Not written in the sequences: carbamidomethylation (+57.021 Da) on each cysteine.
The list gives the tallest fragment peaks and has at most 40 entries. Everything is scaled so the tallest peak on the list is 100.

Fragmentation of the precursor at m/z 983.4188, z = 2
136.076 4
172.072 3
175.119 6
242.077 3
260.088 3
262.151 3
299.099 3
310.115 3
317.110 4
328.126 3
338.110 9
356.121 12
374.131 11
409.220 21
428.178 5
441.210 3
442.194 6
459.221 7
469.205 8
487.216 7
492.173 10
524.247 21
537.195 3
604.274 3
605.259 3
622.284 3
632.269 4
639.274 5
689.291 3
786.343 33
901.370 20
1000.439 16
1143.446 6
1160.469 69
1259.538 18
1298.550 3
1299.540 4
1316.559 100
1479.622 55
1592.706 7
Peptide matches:
1. GGGSDLYGVCVDFDDFSR (0.99)
Molecular formula: C84H120N22O31S | Calculated mass: 1964.8211 Da | Measured neutral mass: 1964.823 Da
Peaks accounted for: Y immonium (136.076), b3 (172.072), y1 (175.119), internal GSD-H2O (242.077), internal GSD (260.088), y2 (262.151), internal GGSD (317.110), b5-H2O (356.121), b5 (374.131), y3 (409.220), a6 (459.221), b6-H2O (469.205), b6 (487.216), y4 (524.247), b7-H2O (632.269), y5 (639.274), b8-H2O (689.291), y6 (786.343), y7 (901.370), y8 (1000.439), y9-NH3 (1143.446), y9 (1160.469), y10 (1259.538), y11-H2O (1298.550), y11-NH3 (1299.540), y11 (1316.559), y12 (1479.622), y13 (1592.706)

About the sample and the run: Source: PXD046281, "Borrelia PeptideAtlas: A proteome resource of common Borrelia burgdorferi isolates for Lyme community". The sample was taken from Borreliella burgdorferi. Experimental condition: run type: fraction series; strain: B31-5A4; extract: total proteome, high pH reversed-phase fractionation; fraction: fraction 13.